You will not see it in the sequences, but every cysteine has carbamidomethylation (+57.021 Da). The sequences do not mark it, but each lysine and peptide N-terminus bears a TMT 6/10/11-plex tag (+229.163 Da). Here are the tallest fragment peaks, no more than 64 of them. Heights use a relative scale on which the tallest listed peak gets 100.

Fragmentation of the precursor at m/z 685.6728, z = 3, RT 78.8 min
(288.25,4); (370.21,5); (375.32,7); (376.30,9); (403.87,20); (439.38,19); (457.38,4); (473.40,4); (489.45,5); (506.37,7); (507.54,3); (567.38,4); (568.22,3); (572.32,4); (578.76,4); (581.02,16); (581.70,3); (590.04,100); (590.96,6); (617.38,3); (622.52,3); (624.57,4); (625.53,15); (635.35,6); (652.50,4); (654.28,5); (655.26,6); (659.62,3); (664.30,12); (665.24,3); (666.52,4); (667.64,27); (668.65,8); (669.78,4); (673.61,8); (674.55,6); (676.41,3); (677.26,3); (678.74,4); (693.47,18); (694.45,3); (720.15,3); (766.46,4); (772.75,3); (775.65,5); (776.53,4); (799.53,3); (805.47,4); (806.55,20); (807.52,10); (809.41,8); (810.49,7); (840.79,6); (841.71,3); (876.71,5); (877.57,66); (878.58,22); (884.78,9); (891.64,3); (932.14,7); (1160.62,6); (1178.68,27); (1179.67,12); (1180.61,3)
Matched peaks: 288.25 y2, 375.32 y3, 403.87 b6²⁺, 439.38 b7²⁺, 506.37 y4, 507.54 y4 M+1, 581.02 y11-H2O²⁺, 590.04 y11²⁺, 617.38 y5-H2O, 622.52 b4, 625.53 y12²⁺, 635.35 y5, 667.64 b12²⁺, 693.47 b5, 694.45 b5 M+1, 806.55 b6, 807.52 b6 M+1, 809.41 y7, 877.57 b7, 878.58 b7 M+1, 884.78 b16²⁺ or y17²⁺, 1160.62 y11-H2O, 1178.68 y11, 1179.67 y11 M+1
Interpretation: GGDYALAPGSQSSEMSLR
Confidence: very high, 99%
Runners-up: nothing close
Mods: only the fixed ones; Calculated mass: 2053.9942 Da; Precursor mass error: +1.2 ppm; Share of listed intensity explained: 69%; Measured neutral mass: 2053.997 Da; Residues whose order the peaks leave open: G1-Y4, P8-Q11, L17-R18

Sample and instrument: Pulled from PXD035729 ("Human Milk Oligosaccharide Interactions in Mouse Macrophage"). Taxon: Mus musculus. Sample conditions: strain: RAW 264.7; material: macrophage cells; extract: streptavidin enrichment of probe-crosslinked proteins. The proteins had been digested by trypsin. The peptide ions were fragmented by CID. Fragment masses are of low resolution, good to about 0.5 m/z.